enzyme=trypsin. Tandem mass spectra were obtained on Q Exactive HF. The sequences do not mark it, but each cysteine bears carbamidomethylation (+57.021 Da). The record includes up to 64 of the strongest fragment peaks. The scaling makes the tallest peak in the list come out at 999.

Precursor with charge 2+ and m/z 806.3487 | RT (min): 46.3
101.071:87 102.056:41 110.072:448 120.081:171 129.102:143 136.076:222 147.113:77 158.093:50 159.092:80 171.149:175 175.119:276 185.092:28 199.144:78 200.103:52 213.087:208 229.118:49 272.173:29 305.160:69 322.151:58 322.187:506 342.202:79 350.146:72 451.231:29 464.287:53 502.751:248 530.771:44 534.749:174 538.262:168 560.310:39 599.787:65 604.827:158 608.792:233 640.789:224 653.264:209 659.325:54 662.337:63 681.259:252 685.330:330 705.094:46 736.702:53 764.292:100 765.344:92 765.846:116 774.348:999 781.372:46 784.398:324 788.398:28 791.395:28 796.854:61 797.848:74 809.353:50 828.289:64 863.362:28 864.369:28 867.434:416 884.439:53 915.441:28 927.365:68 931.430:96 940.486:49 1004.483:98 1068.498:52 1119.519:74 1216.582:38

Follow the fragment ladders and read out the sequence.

In neutral form, the 2+ precursor at m/z 806.3487 has a mass of 1610.683 Da.

y series from the C-terminal end, starting value H2O + H+ (19.018):
y1 175.119: +156.101 = R
y2 322.187: +147.068 = F
y3 451.231: +129.044 = E
y4 538.262: +87.031 = S
y5 685.330: +147.068 = F
y6 784.398: +99.068 = V
y7 931.430: +147.032 = M(+15.99)
y8 1068.498: +137.068 = H
Step from the final y ion to the whole peptide (MH+): 543.19 = a gap that this step does not resolve

b ions, from the N-terminus, starting at a proton (1.007):
b(n) 681.259: +680.252 = a gap that this step does not resolve
b(n) 828.289: +147.030 = M(+15.99)
b(n) 927.365: +99.076 = V

So far the sequence reads [543.19]HM(+15.99)VFSEFR, with masses in place of the unread parts.

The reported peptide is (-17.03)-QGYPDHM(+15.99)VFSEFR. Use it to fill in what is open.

543.19 Da is (-17.03)-QGYPD, whose residues add up to 543.197.
Calculated mass 1610.682 Da; observed 1610.683 Da.

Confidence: firm, 99%
Assignments: 175.119 -> y(1); 322.187 -> y(2); 451.231 -> y(3); 538.262 -> y(4); 685.330 -> y(5); 784.398 -> y(6); 931.430 -> y(7); 1068.498 -> y(8); 534.749 -> y(8)^2; 640.789 -> y(10)^2; 681.259 -> b(6); 828.289 -> b(7); 927.365 -> b(8); 158.093 -> y(1)-17; 305.160 -> y(2)-17; 867.434 -> y(7)-64; 502.751 -> y(8)-64^2; 1119.519 -> y(9)-64; 608.792 -> y(10)-64^2; 863.362 -> b(8)-64; 653.264 -> a(6); 774.348 -> parent-64^2; 185.092 -> int PD-28; 213.087 -> int PD; 350.146 -> int PDH; 101.071 -> immonium Q; 102.056 -> immonium E; 110.072 -> immonium H; 120.081 -> immonium F; 136.076 -> immonium Y; 864.369 -> b(8)-64 iso1